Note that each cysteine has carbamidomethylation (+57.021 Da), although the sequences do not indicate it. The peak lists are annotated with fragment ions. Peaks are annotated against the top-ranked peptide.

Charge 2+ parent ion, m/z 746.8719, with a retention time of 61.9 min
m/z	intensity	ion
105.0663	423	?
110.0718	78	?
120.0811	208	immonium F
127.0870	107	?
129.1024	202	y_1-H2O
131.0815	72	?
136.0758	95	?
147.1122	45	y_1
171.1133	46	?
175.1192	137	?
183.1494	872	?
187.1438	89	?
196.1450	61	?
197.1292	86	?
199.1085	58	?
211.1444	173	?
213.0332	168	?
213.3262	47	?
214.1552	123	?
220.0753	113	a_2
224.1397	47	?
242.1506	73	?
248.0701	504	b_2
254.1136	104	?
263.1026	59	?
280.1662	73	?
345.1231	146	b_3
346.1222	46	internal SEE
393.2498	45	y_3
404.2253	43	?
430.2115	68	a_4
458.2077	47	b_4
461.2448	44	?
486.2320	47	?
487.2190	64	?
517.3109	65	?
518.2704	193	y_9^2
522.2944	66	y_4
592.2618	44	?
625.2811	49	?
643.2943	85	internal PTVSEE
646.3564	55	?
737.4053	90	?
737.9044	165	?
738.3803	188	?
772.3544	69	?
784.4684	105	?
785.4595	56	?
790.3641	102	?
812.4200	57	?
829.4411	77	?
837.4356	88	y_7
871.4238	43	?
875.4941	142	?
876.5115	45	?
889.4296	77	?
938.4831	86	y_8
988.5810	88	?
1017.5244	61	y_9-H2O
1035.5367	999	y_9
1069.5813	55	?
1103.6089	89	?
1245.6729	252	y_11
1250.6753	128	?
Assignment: SCPIPTVSEEFVK
Reliability: 99%
Molecular formula: C66H105N15O22S | Precursor error: +0.9 ppm | Backbone bonds with an ion: 8 of 12 | Residues whose order the peaks leave open: S1-C2, V7-E9, F11-V12
Probable co-eluting peptide: QLFDLKTELGTAR, charge 2, m/z 746.41; its peaks: 175.1192 [y_1], 242.1506 [b_2], 404.2253 [y_4], 517.3109 [y_5], 646.3564 [y_6], 875.4941 [y_8], 988.5810 [y_9], 1103.6089 [y_10], 1250.6753 [y_11]

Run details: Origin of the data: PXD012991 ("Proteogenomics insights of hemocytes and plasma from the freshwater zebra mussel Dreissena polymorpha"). The analysed material came from Dreissena polymorpha. Enzyme: trypsin. Instrument used: Q Exactive.